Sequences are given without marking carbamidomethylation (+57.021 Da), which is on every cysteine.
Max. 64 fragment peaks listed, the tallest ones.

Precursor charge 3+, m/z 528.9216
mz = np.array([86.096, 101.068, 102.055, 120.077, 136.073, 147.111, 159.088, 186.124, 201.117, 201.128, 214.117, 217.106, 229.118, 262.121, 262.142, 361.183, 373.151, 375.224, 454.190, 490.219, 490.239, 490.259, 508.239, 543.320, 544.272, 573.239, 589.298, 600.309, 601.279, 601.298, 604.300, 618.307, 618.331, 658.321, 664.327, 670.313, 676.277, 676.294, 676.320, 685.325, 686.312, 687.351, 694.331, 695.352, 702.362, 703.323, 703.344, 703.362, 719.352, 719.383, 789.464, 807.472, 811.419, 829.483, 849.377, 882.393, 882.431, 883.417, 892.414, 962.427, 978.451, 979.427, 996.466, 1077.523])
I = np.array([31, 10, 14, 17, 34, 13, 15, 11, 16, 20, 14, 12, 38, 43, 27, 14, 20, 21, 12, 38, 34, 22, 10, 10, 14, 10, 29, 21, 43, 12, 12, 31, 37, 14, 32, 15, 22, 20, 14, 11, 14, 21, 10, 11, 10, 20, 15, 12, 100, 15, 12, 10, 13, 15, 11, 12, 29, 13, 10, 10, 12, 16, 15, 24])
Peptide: VEFNVNYTQDLDK [99%]
Molecular formula: C70H105N17O25
From protein: NIF3-like protein 1 (NIF3L1, Q9GZT8)
Position in protein: 169-181
Stretches of unproven order: V1-E2, F3-N4
Marked peaks: 147.111 y1, 262.142 y2, 375.224 y3, 490.259 y4, 618.307 y5, 719.352 y6, 882.431 y7, 996.466 y8, 229.118 b2, 490.239 b4, 589.298 b5, 703.344 b6, 600.309 y5-H2O, 601.279 y5-NH3, 978.451 y8-H2O, 979.427 y8-NH3, 490.219 y8-NH3 2+, 1077.523 y9-H2O, 670.313 y11-NH3 2+, 685.325 b6-H2O, 686.312 b6-NH3, 849.377 b7-NH3, 186.124 internal-NV-CO, 214.117 internal-NV, 262.121 internal-FN, 86.096 imm. L/I, 102.055 imm. E, 136.073 imm. Y

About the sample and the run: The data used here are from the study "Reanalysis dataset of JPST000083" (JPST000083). Organism: Homo sapiens. The sample: strain: 414C2 induced pluripotent stem cell line; material: cells. Protease: trypsin. Mass spectrometer: TripleTOF 5600.